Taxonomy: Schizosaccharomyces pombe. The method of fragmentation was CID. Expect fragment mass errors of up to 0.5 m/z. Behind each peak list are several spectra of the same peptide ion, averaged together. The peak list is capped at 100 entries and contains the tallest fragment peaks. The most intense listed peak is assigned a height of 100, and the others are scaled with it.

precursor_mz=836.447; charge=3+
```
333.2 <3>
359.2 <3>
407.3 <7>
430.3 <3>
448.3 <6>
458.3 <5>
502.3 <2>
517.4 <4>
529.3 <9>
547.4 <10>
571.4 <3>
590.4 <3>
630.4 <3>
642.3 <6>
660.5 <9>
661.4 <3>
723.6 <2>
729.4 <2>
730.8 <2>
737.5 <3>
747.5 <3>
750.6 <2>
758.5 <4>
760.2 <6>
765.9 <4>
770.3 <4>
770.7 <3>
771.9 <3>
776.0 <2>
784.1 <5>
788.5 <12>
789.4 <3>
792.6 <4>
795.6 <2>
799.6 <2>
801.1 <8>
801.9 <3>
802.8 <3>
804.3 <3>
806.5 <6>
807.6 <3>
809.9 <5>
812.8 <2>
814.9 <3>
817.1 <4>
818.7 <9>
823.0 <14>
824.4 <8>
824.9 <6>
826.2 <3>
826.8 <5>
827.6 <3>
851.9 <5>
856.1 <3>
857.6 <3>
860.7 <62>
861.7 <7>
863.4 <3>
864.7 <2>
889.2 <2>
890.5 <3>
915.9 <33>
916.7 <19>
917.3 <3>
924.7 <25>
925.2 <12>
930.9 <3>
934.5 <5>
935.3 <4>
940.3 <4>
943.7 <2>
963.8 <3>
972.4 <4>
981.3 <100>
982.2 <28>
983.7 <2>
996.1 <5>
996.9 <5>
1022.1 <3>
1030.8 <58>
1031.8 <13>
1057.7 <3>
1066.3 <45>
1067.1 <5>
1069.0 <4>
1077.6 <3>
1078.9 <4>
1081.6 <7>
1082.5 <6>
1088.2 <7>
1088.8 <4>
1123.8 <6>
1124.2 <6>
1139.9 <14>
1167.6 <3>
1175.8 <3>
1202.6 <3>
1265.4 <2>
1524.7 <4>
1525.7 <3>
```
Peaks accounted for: y3 at 333.2, b5-H2O at 430.3, b5 at 448.3, y5 at 517.4, b6-H2O at 529.3, b6 at 547.4, y6 at 630.4, b7 at 660.5, b7 isotope at 661.4, y7 at 729.4, y14++ at 747.5, b8 at 788.5, b8 isotope at 789.4, y16++ at 860.7, y17++ at 924.7, y18++ at 981.3, y19++ at 1030.8, y20++ at 1066.3, y21++ at 1139.9
Proposed peptide: ASAFAVIQPEGVDHEVQVLALASR
Assignment confidence: firm
Mods: none
Formula: C111H179N31O35
Calculated monoisotopic mass: 2506.3180 Da
Bond coverage: 11 of 23
Protein: Probable clathrin heavy chain (chc1, Q10161)
Residues whose order the peaks leave open: A1-A3, P9-E10, G11-Q17, A20-L21, A22-R24